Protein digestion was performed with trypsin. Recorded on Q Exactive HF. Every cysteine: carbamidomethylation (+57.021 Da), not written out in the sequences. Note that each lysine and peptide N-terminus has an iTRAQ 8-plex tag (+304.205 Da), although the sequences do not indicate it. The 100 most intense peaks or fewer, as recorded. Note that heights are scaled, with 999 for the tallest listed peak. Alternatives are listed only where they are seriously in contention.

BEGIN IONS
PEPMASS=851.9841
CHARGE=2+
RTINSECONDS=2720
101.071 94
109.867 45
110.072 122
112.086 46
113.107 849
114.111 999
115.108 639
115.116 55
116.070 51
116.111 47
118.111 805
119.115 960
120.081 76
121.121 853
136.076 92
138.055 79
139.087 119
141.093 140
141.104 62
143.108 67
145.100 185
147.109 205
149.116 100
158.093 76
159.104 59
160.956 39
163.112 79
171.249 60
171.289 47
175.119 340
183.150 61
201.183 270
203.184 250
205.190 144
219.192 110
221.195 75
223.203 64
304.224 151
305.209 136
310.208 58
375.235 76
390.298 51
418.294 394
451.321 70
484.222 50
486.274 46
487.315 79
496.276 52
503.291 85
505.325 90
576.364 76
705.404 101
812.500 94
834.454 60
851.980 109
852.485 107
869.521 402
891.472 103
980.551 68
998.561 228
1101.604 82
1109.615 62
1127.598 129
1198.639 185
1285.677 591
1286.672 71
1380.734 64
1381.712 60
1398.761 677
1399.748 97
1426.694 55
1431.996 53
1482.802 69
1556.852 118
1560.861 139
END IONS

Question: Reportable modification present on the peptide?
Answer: No, none.

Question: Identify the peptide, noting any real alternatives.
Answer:
1. LSAEEGPLVQSLR (confidence 99%)

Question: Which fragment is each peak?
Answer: imm Q 101.071, imm R-NH3 112.086, reporter 113.107, reporter 114.111, reporter 115.108, reporter 115.116, reporter 116.111, reporter 118.111, reporter 119.115, reporter 121.121, y1-NH3 158.093, y1 175.119, intact tag 305.209, y3 375.235, a1 390.298, b1 418.294, y4-NH3 486.274, b2-H2O 487.315, y4 503.291, b2 505.325, b3 576.364, b4 705.404, y7 812.500, b5 834.454, p(2+) 851.980, p(2+) iso1 852.485, y8 869.521, b6 891.472, y9-H2O 980.551, y9 998.561, b8 1101.604, y10 1127.598, y11 1198.639, y12 1285.677, y12 iso1 1286.672, b11-NH3 1398.761

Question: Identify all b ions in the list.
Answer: b1, b2, b3, b4, b5, b6 and b8.

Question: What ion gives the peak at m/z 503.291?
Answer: The annotation at m/z 503.291 is y4, which stands for the last 4 residues (QSLR), charge 1+.